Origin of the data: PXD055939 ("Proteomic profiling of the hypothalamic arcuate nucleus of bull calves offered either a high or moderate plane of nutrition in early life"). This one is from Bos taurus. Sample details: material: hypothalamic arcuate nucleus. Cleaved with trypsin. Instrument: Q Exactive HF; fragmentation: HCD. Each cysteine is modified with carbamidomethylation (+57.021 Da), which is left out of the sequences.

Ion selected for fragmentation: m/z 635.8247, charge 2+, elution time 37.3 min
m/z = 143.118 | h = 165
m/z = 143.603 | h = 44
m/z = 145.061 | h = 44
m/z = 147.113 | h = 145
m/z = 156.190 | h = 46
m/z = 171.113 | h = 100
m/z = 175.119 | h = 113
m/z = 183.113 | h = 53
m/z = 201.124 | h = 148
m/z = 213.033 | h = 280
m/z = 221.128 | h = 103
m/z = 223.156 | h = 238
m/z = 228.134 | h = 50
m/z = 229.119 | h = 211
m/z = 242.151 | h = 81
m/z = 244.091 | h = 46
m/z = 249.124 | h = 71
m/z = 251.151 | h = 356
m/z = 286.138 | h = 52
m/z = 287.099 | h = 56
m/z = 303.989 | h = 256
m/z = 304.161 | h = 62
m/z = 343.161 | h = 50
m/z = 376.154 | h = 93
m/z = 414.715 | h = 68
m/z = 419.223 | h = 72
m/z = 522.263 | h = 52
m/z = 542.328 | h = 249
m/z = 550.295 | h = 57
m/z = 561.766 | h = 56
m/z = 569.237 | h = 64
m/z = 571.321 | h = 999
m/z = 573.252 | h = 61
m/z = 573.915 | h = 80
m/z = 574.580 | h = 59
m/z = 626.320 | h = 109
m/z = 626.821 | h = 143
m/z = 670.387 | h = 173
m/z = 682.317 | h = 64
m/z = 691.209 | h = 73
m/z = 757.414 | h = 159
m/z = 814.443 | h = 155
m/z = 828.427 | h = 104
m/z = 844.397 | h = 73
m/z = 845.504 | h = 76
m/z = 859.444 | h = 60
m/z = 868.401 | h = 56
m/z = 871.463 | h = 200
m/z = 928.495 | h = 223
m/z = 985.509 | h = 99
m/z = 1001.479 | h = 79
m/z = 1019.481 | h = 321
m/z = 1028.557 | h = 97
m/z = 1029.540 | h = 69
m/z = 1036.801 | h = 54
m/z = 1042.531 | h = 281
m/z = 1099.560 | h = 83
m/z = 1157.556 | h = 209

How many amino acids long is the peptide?
14 residues.

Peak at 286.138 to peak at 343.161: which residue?
The spacing of 57.023 matches glycine (G), whose residue mass is 57.021.

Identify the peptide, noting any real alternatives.
  IN[Deamidated]GGGGGSVPGIER, 99%

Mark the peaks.
175.12: y1; 304.16: y2; 571.32: y5; 670.39: y6; 757.41: y7; 814.44: y8; 871.46: y9; 928.50: y10; 985.51: y11; 1042.53: y12; 1157.56: y13; 229.12: b2; 286.14: b3; 343.16: b4; 682.32: b9-H2O; 201.12: a2; 626.82: precursor-H2O++; 143.12: int(GI-CO); 145.06: int(GS); 171.11: int(GI); 287.10: int(N[Deamidated]GGG)

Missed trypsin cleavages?
No, none.

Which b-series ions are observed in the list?
b2, b3 and b4.

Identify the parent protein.
HNRPM protein (HNRPM, Q3SYX2), residues 209 to 222.

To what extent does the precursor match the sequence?
The calculated value is m/z 635.8229, and the resulting error is +2.8 ppm.